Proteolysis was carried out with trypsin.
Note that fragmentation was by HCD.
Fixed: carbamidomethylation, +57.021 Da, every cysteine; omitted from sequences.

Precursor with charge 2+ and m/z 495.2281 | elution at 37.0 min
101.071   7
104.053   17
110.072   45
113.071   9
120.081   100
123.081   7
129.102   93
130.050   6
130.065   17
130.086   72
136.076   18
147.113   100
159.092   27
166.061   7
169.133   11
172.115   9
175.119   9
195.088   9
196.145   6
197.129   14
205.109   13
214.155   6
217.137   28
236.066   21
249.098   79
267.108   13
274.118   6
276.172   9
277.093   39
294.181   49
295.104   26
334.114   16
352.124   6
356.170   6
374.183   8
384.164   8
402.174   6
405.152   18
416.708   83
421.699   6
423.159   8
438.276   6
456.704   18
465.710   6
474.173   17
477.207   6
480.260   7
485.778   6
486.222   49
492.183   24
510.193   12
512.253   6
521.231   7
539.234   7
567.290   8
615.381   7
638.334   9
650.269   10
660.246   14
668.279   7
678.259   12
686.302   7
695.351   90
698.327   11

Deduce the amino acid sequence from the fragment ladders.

The precursor ion at m/z 495.2281 carries charge 2+, so its neutral mass is 988.442 Da.

y-ion series, C-terminus onward, starting at 19.018 (water plus a proton):
y1 147.113: +128.095 = K
y2 294.181: +147.068 = F
y3 480.260: +186.079 = W
y4 567.290: +87.030 = S
y5 638.334: +71.044 = A
y6 695.351: +57.017 = G
From the last y ion to the intact peptide (MH+): 294.10 = a mass that would fit F + M(+15.99), or M + Y

Stepping through the b ions from the N-terminus, beginning from a proton (1.007):
b2 295.104: +294.097 = a mass that would fit F + M(+15.99), or M + Y
b3 352.124: +57.020 = G
b4 423.159: +71.035 = A
b5 510.193: +87.034 = S
From: last b ion; to: whole peptide (MH+ - H2O); difference: 461.25 = a gap that this step does not resolve

That gives [294.097 Da]GASWFK; these steps do not settle the rest.

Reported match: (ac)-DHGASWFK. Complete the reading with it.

294.097 Da is (ac)-DH, whose residues add up to 294.096.
The whole peptide comes to 988.440 Da, against 988.442 measured.

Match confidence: firm, 99%
Annotated peaks:
* 110.072 = H immonium
* 120.081 = F immonium
* 129.102 = y1-H2O
* 130.050 = a1
* 130.086 = y1-NH3
* 147.113 = y1
* 159.092 = W immonium
* 195.088 = int(HG)
* 267.108 = a2
* 274.118 = int(SW)
* 276.172 = y2-H2O
* 277.093 = b2-H2O
* 294.181 = y2
* 295.104 = b2
* 334.114 = b3-H2O
* 352.124 = b3
* 402.174 = int(GASW)
* 405.152 = b4-H2O
* 416.708 = y7^2
* 423.159 = b4
* 480.260 = y3
* 486.222 = precursor-H2O^2
* 492.183 = b5-H2O
* 510.193 = b5
* 567.290 = y4
* 638.334 = y5
* 678.259 = b6-H2O
* 695.351 = y6